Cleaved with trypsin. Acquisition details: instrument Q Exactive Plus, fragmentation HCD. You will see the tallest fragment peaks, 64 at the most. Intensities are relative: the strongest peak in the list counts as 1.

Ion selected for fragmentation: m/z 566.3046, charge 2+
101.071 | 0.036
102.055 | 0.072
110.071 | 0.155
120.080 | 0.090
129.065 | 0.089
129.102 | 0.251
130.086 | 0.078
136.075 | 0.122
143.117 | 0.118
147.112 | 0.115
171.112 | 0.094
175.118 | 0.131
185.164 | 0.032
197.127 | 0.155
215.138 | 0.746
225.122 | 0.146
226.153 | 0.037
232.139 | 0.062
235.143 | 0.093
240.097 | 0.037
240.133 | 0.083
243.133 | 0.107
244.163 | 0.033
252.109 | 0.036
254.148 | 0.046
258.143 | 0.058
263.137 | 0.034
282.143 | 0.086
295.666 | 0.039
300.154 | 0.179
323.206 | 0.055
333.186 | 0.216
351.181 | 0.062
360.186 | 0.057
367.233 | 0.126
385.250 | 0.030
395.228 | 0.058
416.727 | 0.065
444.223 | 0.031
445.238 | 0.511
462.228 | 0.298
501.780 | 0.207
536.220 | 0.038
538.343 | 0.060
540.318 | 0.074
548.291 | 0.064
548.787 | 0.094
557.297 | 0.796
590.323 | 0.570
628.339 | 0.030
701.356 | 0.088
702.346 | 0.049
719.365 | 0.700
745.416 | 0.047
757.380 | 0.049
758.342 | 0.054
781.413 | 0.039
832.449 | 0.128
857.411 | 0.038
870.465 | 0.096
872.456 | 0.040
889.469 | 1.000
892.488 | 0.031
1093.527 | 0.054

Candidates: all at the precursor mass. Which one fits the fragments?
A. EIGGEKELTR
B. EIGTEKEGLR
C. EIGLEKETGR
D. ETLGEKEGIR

The answer is EIGLEKETGR, option C. The counts of b and y ions that match are 8 for A, 8 for B, 15 for C and 2 for D.

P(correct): 0.99
Fragment matches:
mz,ion
175.118,y1
232.139,y2
333.186,y3
462.228,y4
590.323,y5
295.666,y5 2+
719.365,y6
360.186,y6 2+
832.449,y7
416.727,y7 2+
889.469,y8
445.238,y8 2+
501.780,y9 2+
243.133,b2
300.154,b3
701.356,y6-H2O
351.181,y6-H2O 2+
225.122,b2-H2O
282.143,b3-H2O
395.228,b4-H2O
102.055,a1
215.138,a2
557.297,precursor-H2O 2+
143.117,internal IG-CO
171.112,internal IG
240.133,internal EK-H2O
258.143,internal EK